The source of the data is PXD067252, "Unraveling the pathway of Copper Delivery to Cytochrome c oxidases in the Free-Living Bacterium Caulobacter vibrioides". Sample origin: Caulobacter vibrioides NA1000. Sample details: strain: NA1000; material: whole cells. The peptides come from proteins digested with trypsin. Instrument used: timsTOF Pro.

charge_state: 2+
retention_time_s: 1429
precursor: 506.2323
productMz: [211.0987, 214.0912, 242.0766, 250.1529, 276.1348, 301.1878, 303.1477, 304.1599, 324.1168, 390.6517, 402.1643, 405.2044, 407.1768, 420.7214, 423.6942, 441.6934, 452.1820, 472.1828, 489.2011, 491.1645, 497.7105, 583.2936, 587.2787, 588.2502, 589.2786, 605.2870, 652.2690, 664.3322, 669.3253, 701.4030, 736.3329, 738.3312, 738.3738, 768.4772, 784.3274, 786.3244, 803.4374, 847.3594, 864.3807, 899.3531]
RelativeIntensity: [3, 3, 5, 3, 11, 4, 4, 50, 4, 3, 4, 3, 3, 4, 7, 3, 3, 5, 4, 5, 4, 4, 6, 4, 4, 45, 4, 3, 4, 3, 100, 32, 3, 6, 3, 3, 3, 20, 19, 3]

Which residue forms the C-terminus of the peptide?
It is arginine (R).

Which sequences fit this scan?
FQMVSDER [confident]

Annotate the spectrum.
m/z 304.1599: y2
m/z 605.2870: y5
m/z 303.1477: y5^2
m/z 736.3329: y6
m/z 864.3807: y7
m/z 276.1348: b2
m/z 407.1768: b3
m/z 402.1643: y3-NH3
m/z 489.2011: y4-NH3
m/z 587.2787: y5-H2O
m/z 847.3594: y7-NH3
m/z 423.6942: y7-H2O^2
m/z 497.7105: precursor-NH3^2